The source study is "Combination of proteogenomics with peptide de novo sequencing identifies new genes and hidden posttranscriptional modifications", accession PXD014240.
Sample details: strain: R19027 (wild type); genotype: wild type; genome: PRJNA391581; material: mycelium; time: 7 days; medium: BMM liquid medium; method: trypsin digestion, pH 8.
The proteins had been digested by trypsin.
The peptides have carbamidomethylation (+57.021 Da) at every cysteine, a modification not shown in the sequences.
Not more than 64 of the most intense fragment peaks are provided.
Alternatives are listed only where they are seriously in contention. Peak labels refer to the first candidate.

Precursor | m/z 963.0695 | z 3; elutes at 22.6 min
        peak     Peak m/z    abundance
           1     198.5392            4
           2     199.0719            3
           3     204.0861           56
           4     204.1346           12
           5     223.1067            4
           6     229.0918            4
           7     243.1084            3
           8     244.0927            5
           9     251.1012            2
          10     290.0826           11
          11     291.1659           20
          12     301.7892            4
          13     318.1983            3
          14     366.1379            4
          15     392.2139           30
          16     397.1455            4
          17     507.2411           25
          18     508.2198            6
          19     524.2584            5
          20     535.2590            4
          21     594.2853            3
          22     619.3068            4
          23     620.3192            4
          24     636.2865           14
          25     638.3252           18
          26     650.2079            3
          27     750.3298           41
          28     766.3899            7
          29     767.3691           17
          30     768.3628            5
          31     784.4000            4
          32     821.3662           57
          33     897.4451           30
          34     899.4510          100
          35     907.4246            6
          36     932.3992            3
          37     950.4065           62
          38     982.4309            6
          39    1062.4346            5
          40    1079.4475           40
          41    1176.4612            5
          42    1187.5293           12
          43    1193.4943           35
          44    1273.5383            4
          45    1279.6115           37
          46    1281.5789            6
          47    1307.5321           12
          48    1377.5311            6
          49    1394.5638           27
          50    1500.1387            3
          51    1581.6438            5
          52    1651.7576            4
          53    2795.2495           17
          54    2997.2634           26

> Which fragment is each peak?
204.1346 [y2], 291.1659 [y3], 392.2139 [y4], 507.2411 [y5], 636.2865 [y6], 750.3298 [y7], 821.3662 [y8], 950.4065 [y9], 1079.4475 [y10], 1193.4943 [y11], 1307.5321 [y12], 1394.5638 [y13], 243.1084 [b3], 784.4000 [b8], 932.3992 [y9-H2O], 1062.4346 [y10-NH3], 1176.4612 [y11-NH3], 1377.5311 [y13-NH3], 397.1455 [b5-NH3], 524.2584 [b6-H2O], 638.3252 [b7-NH3], 766.3899 [b8-H2O], 767.3691 [b8-NH3], 1187.5293 [b12-NH3], 229.0918 [internal-NN], 244.0927 [internal-NE], 290.0826 [internal-CE]

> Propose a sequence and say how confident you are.
QGGNGKIEGTFDCESNNEEANEDTSGK
Chance of being right: 99%

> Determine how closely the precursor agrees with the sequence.
The calculated m/z equals 963.0688; accordingly, the error equals +0.7 ppm.